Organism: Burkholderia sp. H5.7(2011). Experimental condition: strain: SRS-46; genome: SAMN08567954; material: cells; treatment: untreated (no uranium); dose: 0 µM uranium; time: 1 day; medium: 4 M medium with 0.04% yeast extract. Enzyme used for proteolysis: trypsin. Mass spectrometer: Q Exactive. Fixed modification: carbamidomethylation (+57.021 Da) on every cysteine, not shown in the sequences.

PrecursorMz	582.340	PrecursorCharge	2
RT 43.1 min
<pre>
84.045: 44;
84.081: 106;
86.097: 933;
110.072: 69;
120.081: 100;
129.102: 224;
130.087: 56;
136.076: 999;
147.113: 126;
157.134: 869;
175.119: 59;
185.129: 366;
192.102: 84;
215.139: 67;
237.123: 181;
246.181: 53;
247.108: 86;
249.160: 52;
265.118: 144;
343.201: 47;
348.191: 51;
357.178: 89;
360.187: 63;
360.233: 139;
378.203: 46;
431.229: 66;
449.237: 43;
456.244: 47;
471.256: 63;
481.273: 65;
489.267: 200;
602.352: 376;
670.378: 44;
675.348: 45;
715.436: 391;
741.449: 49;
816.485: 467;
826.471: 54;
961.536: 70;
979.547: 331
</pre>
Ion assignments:
84.045  immonium E-18
84.081  immonium K-17
86.097  immonium L/I
129.102  y1-18
130.087  y1-17
136.076  immonium Y
147.113  y1
157.134  a2
185.129  b2
215.139  int. TL
237.123  int. YT-28
246.181  y2
247.108  int. YT-18
265.118  int. YT
343.201  y3-17
348.191  b3
357.178  int. LEN
378.203  int. LYT
431.229  b4-18
449.237  b4
456.244  int. LENV
471.256  y4-18
481.273  y8-18^2+
489.267  y4
602.352  y5
715.436  y6
816.485  y7
961.536  y8-18
979.547  y8
Ranking: {"ALYTLLENVK": "99%"}
Elemental formula: C54H90N12O16
Calculated mass: 1162.6598 Da
Bond coverage: 7 of 9
Neutral mass: 1162.665 Da